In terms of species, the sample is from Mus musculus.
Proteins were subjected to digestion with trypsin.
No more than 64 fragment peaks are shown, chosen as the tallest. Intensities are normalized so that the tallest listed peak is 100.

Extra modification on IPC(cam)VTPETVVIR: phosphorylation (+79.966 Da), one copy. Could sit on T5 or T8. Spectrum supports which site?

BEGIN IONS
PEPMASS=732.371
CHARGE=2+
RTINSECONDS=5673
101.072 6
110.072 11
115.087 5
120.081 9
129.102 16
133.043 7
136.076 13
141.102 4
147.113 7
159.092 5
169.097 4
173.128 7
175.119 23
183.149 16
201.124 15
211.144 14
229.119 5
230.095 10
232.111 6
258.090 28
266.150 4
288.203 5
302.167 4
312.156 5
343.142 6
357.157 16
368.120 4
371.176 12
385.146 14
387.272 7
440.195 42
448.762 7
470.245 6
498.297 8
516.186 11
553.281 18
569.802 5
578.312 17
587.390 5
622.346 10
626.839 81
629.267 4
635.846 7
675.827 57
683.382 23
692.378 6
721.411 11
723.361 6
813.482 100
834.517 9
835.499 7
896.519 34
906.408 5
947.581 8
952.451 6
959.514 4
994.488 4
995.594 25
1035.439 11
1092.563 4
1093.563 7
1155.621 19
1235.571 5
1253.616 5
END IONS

The peptide is IPC(cam)VT(ph)PETVVIR; the site is T5. Ion(s) y(5) at 587.390 and y(7) at 813.482: match for T5, no match for T8.

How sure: 99%
Annotation: 133.043 = immonium C(cam); 173.128 = int. TV-CO; 175.119 = y(1); 183.149 = a(2); 201.124 = int. TV; 211.144 = b(2); 230.095 = int. PC(cam)-CO; 258.090 = int. PC(cam); 288.203 = y(2); 357.157 = int. PC(cam)V; 371.176 = b(3); 387.272 = y(3); 448.762 = y(8)-H3PO4²⁺; 470.245 = b(4); 498.297 = y(9)-H3PO4²⁺; 553.281 = b(5)-H3PO4; 578.312 = y(10)-H3PO4²⁺; 587.390 = y(5); 626.839 = y(11)-H3PO4²⁺; 675.827 = y(11)²⁺; 683.382 = precursor-H3PO4²⁺; 723.361 = precursor-H2O²⁺; 813.482 = y(7); 896.519 = y(8)-H3PO4; 994.488 = y(8); 995.594 = y(9)-H3PO4; 1093.563 = y(9); 1155.621 = y(10)-H3PO4; 1235.571 = y(10)-H2O